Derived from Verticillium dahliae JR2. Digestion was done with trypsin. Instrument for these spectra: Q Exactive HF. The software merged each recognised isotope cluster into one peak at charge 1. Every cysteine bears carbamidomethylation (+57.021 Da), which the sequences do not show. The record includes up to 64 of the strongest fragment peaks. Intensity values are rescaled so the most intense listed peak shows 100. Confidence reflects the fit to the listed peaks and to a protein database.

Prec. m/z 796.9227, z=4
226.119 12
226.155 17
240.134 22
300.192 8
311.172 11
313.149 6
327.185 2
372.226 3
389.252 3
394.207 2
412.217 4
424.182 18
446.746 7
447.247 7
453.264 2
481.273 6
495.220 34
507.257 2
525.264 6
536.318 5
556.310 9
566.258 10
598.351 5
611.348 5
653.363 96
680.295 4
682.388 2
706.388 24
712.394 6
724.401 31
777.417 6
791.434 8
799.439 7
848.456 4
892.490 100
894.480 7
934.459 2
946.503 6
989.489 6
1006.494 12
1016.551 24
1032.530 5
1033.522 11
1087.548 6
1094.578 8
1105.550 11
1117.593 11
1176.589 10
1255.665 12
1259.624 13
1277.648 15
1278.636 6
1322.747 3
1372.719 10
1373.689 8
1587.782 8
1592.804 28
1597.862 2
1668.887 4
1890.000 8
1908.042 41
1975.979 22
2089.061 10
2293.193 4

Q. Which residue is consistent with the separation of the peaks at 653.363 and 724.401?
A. Between the peaks lies a gap of 71.038, matching alanine (A), for which the residue mass is 71.037.

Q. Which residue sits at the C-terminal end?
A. It is lysine (K).

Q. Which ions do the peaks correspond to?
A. {"internal PQ": 226.119, "internal KP": 226.155, "internal PAA": 240.134, "internal PAAA": 311.172, "internal PSQ": 313.149, "y7++": 327.185, "y4": 372.226, "internal PQPA": 394.207, "b4": 424.182, "y10++": 446.746, "y10++ iso1": 447.247, "internal PKPGT": 481.273, "b5": 495.220, "internal PPSGPA": 507.257, "internal PAAAPK": 536.318, "y6": 556.310, "b6": 566.258, "y7": 653.363, "b7": 680.295, "y8-H2O": 706.388, "y8": 724.401, "y9-H2O": 777.417, "y17++": 799.439, "y10": 892.490, "b20-H2O++": 946.503, "b10": 1006.494, "b11-H2O": 1087.548, "b11": 1105.550, "y12": 1117.593, "b12": 1176.589, "b13-H2O": 1259.624, "b13": 1277.648, "y15": 1372.719, "y17": 1597.862, "y18": 1668.887, "y21-H2O": 1890.000, "y21": 1908.042, "b24": 2293.193}

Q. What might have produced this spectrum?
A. (pyro)-QPSQAANKPTVATPAAAPKPGTPQPAAPPSGPAK (prob. 0.99)